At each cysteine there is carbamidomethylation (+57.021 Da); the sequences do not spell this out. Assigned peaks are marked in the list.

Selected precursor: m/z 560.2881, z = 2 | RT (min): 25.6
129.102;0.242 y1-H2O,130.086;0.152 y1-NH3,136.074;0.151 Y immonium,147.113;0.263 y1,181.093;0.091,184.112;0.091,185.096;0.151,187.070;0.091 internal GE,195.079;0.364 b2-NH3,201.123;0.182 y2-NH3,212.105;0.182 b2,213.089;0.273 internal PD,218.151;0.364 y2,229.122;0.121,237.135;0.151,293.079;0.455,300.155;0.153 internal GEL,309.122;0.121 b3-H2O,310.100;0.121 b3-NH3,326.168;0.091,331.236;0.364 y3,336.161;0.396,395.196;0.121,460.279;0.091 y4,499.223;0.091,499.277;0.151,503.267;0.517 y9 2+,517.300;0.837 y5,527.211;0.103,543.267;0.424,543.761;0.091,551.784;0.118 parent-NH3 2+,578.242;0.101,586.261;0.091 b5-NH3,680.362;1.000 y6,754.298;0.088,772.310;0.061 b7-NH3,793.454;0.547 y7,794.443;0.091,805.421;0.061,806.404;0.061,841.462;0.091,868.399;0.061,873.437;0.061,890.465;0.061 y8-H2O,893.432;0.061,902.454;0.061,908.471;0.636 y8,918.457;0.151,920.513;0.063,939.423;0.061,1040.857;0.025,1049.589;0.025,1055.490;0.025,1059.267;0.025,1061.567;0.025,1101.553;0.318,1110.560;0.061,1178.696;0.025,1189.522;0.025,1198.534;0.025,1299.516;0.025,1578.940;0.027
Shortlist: {"NPDLYGELAK": 0.99}
Formula: C50H78N12O17 | Error: +0.8 ppm | Share of listed intensity explained: 63% | Bonds covered: 9 of 9 | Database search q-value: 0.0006 | Taxon: Cicer arietinum | Precursor neutral mass: 1118.562 Da | Stretches of unproven order: none

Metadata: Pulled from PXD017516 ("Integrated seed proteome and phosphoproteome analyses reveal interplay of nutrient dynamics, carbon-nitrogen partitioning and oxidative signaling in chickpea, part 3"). Derived from Cicer arietinum. Peptides were generated by digestion with trypsin. Recorded on TripleTOF 6600.